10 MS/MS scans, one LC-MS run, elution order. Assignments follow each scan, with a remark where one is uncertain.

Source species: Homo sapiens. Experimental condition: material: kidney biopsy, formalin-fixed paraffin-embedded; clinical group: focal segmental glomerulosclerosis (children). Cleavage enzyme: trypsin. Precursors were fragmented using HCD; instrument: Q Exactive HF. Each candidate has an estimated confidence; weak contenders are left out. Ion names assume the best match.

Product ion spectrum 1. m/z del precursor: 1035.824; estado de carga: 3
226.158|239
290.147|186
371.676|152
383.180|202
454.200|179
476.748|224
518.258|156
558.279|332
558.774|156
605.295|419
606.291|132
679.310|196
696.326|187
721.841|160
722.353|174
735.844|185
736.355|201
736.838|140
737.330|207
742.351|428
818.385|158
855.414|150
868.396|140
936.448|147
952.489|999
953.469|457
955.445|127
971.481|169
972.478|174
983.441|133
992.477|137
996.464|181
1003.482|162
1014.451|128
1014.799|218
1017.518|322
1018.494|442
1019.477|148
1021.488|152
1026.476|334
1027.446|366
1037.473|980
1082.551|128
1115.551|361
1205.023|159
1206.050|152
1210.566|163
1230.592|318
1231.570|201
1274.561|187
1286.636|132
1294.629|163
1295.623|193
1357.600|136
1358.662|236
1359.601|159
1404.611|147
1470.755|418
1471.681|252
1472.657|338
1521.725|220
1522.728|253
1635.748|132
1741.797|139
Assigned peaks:
290.147 y_2
371.676 y_6++
476.748 y_8++
518.258 y_4
558.279 y_9++
605.295 y_5
679.310 b_12++
696.326 b_6-NH3
735.844 b_13++
736.838 y_12++
742.351 y_6
818.385 y_13++
952.489 y_8
1115.551 y_9
1210.566 b_11-H2O
1230.592 y_10
1357.600 b_12
1472.657 y_12
1635.748 y_13
Putative IDs:
1. [+27.9949]-WTTAPKPTMADELYNQDYPIHSVEDR | 0.30
Measured neutral mass: 3104.450 Da

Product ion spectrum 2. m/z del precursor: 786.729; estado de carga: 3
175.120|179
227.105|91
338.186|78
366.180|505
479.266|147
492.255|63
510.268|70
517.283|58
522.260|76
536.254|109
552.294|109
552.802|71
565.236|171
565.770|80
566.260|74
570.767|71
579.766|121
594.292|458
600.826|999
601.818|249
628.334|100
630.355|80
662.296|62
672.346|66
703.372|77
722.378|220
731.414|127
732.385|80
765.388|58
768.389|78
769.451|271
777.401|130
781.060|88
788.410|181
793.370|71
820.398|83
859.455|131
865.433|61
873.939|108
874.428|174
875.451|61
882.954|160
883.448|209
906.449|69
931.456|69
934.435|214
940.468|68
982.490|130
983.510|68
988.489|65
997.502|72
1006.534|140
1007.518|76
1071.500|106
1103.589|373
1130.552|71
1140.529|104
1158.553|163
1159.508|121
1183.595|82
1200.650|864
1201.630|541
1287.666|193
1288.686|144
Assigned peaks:
175.120 y_1
227.105 internal PE
338.186 a_3
366.180 b_3
479.266 b_4
517.283 y_4
536.254 b_9++
552.294 y_9++
565.236 internal PENHS
570.767 b_10-H2O++
579.766 b_10++
594.292 b_5
600.826 y_10++
630.355 y_5
662.296 internal PENHSP
731.414 y_6
781.060 precursor-NH3+++
820.398 b_7
859.455 y_7
873.939 y_15-H2O++
874.428 y_15-NH3++
882.954 y_15++
931.456 y_16-H2O++
934.435 b_8
940.468 y_16++
988.489 y_17-NH3++
1006.534 y_8
1071.500 b_9
1103.589 y_9
1140.529 b_10-H2O
1183.595 y_10-NH3
1200.650 y_10
1287.666 y_11
Putative IDs:
1. [+27.9949]-SLHLDPENHSPPFQTINVER | 0.85
Elemental formula: C103H156N30O34
From protein: Low-density lipoprotein receptor-related protein 2 (LRP2, P98164)
Residues: 2400-2419
Measured neutral mass: 2357.165 Da
Order not fixed by the main ion series: S1-H3, P6-E7, N17-E19

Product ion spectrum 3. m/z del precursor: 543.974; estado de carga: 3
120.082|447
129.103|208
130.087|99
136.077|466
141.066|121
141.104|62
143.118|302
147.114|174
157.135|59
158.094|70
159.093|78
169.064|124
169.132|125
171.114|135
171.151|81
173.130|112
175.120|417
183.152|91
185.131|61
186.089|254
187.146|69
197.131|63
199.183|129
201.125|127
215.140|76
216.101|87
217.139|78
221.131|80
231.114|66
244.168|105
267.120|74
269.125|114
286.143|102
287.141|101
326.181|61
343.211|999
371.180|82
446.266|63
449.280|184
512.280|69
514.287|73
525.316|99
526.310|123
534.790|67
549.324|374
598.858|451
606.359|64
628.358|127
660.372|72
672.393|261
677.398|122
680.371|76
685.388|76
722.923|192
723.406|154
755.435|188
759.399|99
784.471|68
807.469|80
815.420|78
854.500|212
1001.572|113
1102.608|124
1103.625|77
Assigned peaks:
120.082 immonium F
143.118 internal VA-CO
158.094 a_2
169.064 b_2-NH3
171.114 internal VA
175.120 y_1
186.089 b_2
216.101 internal NT
269.125 b_3-H2O
286.143 internal GLD
287.141 b_3
326.181 y_3-NH3
343.211 y_3
449.280 y_8++
549.324 y_10++
598.858 y_11++
672.393 y_12++
722.923 y_13++
784.471 y_7
Putative IDs:
1. ANTFVAELK[+28.0313]GLDPAR | 0.85
Elemental formula: C73H120N20O22
From protein: Malate dehydrogenase, mitochondrial (MDH2, P40926)
Residues: 177-191
Measured neutral mass: 1628.900 Da
Order not fixed by the main ion series: A1-N2, A6-E7, K9-D12, P13-A14

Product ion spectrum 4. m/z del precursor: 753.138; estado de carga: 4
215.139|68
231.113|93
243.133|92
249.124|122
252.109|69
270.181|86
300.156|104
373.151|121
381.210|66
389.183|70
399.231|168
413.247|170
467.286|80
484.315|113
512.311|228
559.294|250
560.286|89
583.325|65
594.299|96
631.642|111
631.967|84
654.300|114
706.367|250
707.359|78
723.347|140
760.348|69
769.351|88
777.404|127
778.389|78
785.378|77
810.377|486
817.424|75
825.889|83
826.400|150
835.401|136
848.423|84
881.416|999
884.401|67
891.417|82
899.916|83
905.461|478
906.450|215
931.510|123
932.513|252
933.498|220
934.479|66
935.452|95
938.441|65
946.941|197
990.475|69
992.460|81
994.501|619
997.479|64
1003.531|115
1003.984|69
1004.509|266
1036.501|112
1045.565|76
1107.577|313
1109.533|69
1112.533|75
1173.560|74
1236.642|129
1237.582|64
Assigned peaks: no ion series assigned
Putative IDs: unidentified
Measured neutral mass: 3008.523 Da

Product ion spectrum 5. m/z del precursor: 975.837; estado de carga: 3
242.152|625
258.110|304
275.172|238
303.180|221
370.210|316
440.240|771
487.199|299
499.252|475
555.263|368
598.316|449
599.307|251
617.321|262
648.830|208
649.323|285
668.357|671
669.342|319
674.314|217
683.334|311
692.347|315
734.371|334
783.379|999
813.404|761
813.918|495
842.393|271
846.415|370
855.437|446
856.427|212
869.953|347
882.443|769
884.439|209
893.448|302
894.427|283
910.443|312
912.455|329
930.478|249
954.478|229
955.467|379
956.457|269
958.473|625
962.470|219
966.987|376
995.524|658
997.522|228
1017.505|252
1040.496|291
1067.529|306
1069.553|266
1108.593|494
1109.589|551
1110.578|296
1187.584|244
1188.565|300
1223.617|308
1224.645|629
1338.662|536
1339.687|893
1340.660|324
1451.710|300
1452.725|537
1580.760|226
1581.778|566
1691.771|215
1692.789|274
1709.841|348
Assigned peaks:
275.172 y_3
598.316 b_11++
599.307 y_6-H2O
617.321 y_6
648.830 b_12++
683.334 b_13-H2O++
692.347 b_13++
813.404 b_15++
869.953 b_16++
930.478 b_9
1040.496 y_9
1067.529 b_10
1187.584 y_10
Putative IDs:
1. VTNVK[+14.0157]DGTTHQTSLELFM[+15.9949]YLNEVAGK | 0.25
2. VTNVKD[+14.0157]GTTHQTSLELFM[+15.9949]YLNEVAGK | 0.05
Measured neutral mass: 2924.489 Da

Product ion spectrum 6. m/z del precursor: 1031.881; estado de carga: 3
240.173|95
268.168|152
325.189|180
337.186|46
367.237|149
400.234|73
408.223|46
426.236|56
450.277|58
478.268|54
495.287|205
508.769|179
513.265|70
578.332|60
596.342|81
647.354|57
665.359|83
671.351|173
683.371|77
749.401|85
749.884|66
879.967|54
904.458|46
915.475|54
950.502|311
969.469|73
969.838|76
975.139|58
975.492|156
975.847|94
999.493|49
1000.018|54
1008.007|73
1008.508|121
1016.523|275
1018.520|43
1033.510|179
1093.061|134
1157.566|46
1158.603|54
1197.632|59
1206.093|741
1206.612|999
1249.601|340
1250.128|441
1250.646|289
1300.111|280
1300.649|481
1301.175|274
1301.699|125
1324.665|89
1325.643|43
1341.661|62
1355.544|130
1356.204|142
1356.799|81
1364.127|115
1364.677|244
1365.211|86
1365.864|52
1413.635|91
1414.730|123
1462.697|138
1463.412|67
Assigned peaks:
240.173 a_2
268.168 b_2
325.189 internal PVQ
367.237 b_3
400.234 y_4
426.236 internal PVQT
478.268 b_4-NH3
495.287 b_4
508.769 y_10++
513.265 internal PVQTS
578.332 b_5-H2O
596.342 b_5
665.359 b_6-H2O
671.351 y_13++
683.371 b_6
749.401 y_15++
915.475 y_9
950.502 y_19++
999.493 y_10-NH3
1008.007 y_20++
1008.508 y_20++ isotope
1016.523 y_10
1093.061 y_22++
1324.665 y_13-NH3
1341.661 y_13
Putative IDs:
1. [+57.0215]-LPVQTSPEGLDAAFIGVPLDTGTSNRPGAR | 0.40
Measured neutral mass: 3092.621 Da

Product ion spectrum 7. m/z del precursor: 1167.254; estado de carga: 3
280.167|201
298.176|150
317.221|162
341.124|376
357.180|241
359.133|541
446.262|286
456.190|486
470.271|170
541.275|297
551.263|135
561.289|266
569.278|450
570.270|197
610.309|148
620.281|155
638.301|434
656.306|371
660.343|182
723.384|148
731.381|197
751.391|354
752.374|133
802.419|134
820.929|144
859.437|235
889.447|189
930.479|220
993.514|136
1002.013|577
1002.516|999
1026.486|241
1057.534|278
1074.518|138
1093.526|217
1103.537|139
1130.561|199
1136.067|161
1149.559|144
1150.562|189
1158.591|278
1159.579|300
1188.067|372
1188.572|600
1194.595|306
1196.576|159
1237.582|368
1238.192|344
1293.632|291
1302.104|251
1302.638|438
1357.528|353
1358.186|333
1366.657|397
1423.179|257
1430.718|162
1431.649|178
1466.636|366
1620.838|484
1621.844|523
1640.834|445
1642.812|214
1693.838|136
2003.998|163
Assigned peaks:
298.176 internal PLS
317.221 y_3
341.124 b_3-H2O
359.133 b_3
446.262 y_4
456.190 b_4
541.275 a_5
551.263 b_5-H2O
561.289 y_5
569.278 b_5
638.301 b_6-H2O
656.306 b_6
660.343 y_6
731.381 y_7
751.391 b_7-H2O
802.419 y_8
820.929 y_16++
859.437 y_9
889.447 y_17++
930.479 y_10
993.514 y_19-NH3++
1002.013 y_19++
1002.516 y_19++ isotope
1026.486 b_9
1057.534 y_20-NH3++
1093.526 y_11
1130.561 y_21++
1188.067 y_22++
1188.572 y_22++ isotope
1194.595 y_12
1293.632 y_24-NH3++
1430.718 y_14
1640.834 y_16
Putative IDs:
1. [+27.9949]-WSGPLSLQEVDEQPQHPLHVTYAGAAVDELGK | 0.90
Elemental formula: C156H235N41O51
From protein: Phosphatidylethanolamine-binding protein 1 (PEBP1, P30086)
Residues: 8-39
Measured neutral mass: 3498.740 Da
Order not fixed by the main ion series: W1-G3, L7-E9, E12-Q13, P14-Q15, P17-L18, H19-V20, L30-K32

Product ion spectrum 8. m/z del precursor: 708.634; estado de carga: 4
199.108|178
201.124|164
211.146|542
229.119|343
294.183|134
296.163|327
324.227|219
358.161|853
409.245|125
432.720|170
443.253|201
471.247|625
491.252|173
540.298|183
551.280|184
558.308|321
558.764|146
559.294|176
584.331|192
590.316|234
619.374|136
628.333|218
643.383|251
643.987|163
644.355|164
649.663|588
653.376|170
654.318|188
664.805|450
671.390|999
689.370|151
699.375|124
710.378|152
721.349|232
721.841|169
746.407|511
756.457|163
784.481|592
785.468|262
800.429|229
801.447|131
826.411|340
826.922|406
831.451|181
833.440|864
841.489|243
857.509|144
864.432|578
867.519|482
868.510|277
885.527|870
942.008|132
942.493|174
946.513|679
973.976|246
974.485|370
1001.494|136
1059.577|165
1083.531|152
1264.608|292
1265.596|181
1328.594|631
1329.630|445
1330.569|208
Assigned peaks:
296.163 internal TPP
324.227 internal PII
409.245 internal ITPP
432.720 y_7++
540.298 b_5-H2O
551.280 y_14+++
558.308 b_5
558.764 y_9++
649.663 y_17+++
653.376 b_6-H2O
664.805 y_11++
671.390 b_6
721.349 y_12++
784.481 b_7
826.411 y_14++
864.432 y_7
867.519 b_8-H2O
868.510 b_8-NH3
885.527 b_8
1001.494 y_8
1264.608 y_11-CH4SO
1328.594 y_11
Putative IDs:
1. K[+14.0157]AGWTIITPPTPIIPDDHPLWM[+15.9949]SSK | 0.35
Measured neutral mass: 2830.507 Da

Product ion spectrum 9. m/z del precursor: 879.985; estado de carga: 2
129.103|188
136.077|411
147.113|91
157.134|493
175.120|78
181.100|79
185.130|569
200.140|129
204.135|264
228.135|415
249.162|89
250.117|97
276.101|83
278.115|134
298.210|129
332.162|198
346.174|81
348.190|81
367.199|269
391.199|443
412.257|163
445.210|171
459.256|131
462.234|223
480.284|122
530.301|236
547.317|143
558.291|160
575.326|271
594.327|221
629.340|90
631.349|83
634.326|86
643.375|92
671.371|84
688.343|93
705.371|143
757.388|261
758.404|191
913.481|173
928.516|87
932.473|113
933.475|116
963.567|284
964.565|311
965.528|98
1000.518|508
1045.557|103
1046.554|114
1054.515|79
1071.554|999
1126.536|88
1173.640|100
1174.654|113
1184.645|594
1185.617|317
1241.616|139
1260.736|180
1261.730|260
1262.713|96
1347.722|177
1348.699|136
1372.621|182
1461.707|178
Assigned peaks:
129.103 y_1-H2O
136.077 immonium Y
147.113 y_1
157.134 a_2
185.130 b_2
200.140 internal LN-CO
204.135 y_2
228.135 internal LN
278.115 internal NY
367.199 y_3
391.199 internal LNY
412.257 b_4
462.234 internal NYIA
480.284 y_4
558.291 b_5-NH3
575.326 b_5
594.327 y_5
757.388 y_6
913.481 y_7
1000.518 y_8
1071.554 y_9
1184.645 y_10
Putative IDs:
1. AILNYIASK[+27.9949]YNLYGK | 0.90
Elemental formula: C83H127N19O23
Measured neutral mass: 1757.955 Da
Order not fixed by the main ion series: A1-I2, L3-N4

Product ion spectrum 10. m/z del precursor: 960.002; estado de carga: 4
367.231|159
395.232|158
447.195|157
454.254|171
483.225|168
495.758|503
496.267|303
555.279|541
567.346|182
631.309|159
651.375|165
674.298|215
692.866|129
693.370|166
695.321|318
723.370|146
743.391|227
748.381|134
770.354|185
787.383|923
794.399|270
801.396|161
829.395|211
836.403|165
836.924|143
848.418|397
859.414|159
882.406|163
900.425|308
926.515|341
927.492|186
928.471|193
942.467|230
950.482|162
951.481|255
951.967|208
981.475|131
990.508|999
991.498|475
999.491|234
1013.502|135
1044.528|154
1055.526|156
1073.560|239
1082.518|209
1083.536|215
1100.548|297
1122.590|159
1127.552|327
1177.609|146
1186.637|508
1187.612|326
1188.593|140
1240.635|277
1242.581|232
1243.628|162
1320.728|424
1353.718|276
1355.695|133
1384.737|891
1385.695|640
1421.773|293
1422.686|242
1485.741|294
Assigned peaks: no ion series assigned
Putative IDs: none found
Measured neutral mass: 3835.979 Da